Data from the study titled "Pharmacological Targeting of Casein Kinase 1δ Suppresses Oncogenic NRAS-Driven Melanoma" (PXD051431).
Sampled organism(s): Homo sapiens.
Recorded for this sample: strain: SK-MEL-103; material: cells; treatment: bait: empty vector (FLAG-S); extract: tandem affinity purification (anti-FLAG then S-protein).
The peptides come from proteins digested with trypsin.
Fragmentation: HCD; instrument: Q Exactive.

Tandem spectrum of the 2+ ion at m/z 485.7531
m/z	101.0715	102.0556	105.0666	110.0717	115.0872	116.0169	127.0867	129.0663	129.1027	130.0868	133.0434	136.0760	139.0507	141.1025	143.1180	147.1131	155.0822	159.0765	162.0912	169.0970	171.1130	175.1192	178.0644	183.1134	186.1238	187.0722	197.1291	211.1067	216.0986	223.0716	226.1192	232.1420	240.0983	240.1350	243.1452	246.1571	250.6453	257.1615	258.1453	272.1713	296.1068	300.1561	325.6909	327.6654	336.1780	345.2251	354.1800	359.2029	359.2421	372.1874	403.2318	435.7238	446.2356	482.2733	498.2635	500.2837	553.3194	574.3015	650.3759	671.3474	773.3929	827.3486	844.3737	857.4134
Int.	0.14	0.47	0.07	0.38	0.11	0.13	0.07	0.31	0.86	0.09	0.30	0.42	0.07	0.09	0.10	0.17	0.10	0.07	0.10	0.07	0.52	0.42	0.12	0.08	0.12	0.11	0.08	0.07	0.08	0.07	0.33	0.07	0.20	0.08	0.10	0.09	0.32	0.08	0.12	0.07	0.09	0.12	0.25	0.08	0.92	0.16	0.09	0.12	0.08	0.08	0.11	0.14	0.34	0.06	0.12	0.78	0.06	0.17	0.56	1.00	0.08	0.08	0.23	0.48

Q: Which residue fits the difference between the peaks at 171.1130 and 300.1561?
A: The residue matching the gap of 129.0431 is glutamate (E), residue mass 129.0426.

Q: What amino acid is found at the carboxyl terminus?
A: Arginine, R.

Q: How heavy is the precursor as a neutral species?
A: 969.492 Da, obtained as 2 × (m/z − 1.00728).

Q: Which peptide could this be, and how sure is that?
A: IGEPQSPSR
ID confidence: 99%

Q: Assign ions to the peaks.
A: 671.3474 (y6) | 336.1780 (y6++) | 171.1130 (b2) | 857.4134 (y8) | 102.0556 (immonium E) | 175.1192 (y1) | 446.2356 (y4) | 101.0715 (immonium Q) | 359.2029 (y3) | 300.1561 (b3) | 143.1180 (a2) | 327.6654 (y6-NH3++)

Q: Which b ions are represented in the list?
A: b2 and b3.

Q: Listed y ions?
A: y1, y3, y4, y6 and y8.

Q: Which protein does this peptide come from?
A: EF-hand domain-containing protein D2 (EFHD2, Q96C19), residues 69 to 77.